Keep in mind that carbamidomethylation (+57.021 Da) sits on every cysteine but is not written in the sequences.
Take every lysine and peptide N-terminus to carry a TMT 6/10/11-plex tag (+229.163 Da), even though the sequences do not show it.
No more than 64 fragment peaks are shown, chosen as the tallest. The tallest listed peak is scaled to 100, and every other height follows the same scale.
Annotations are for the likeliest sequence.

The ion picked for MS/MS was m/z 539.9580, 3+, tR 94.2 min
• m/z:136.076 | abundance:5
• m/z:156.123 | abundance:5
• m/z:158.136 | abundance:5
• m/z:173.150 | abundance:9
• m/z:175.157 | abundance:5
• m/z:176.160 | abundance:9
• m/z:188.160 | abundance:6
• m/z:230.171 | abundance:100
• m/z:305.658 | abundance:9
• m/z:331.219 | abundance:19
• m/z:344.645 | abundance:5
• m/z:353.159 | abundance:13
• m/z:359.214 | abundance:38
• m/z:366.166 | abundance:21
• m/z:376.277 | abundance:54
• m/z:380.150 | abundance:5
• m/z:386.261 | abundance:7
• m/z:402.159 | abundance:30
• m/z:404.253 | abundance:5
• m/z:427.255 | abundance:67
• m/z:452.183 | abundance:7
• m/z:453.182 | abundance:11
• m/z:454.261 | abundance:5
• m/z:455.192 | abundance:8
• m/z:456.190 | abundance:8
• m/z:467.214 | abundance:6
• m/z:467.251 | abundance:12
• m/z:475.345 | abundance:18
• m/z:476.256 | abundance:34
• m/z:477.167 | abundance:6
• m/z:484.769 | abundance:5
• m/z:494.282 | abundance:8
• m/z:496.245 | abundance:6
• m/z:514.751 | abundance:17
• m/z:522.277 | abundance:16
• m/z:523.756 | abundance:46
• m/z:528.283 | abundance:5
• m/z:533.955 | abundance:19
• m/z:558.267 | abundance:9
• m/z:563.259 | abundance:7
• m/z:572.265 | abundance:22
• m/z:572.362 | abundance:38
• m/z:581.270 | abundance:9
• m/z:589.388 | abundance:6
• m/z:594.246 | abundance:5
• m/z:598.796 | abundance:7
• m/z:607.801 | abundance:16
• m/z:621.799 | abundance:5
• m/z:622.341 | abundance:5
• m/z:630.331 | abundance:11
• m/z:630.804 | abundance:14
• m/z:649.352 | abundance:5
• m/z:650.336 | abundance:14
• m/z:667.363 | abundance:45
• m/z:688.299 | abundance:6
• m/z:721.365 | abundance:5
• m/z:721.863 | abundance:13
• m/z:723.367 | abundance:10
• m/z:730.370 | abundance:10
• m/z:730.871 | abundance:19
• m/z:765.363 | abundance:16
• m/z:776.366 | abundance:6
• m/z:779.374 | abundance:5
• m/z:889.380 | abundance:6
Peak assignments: no ion series assigned
ID: no confident match
Measured neutral mass: 1616.852 Da

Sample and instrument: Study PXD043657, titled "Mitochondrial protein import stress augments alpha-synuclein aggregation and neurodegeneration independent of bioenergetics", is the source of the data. This sample is of Mus musculus origin. Sample conditions: material: spinal cord, Triton X-100 insoluble fraction; extract: 0.5% Triton X-100 insoluble fraction. Protease used: trypsin. Acquisition was done on Orbitrap Fusion Lumos.